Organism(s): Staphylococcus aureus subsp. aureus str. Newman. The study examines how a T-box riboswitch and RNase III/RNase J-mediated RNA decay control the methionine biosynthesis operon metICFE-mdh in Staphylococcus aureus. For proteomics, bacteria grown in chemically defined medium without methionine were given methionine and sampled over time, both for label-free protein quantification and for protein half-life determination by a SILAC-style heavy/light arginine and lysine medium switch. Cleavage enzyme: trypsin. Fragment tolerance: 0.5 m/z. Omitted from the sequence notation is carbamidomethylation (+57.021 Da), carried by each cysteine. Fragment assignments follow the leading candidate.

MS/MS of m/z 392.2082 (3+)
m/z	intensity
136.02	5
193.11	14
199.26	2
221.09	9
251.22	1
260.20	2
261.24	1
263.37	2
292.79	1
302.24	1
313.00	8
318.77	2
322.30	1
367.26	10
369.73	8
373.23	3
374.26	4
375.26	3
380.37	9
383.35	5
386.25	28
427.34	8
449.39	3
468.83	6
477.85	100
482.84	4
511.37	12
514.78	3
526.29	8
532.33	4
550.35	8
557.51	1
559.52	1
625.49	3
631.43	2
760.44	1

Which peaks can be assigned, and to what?
260.20	y2 +LK
199.26	y3^2 +H
526.29	y4 +E
625.49	y5 +V
369.73	y6^2 +I
427.34	y7^2 +D
477.85	y8^2 +T
221.09	b2 +GY
550.35	b5 +TDI
514.78	b9^2
380.37	y3-NH3
468.83	y8-H2O^2
532.33	b5-H2O
449.39	b8-H2O^2
193.11	a2
386.25	parent-H2O^3
136.02	Imm-Y

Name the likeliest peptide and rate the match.
GYTDIVEHLK (almost certain, 99%)

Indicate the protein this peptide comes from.
UDP-N-acetylglucosamine 1-carboxyvinyltransferase 2 (murA2, P65456), residues 399 to 408.

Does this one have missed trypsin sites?
It has none.

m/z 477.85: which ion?
At m/z 477.85 the ion is y8^2, which denotes the last 8 residues (TDIVEHLK), charge 2+.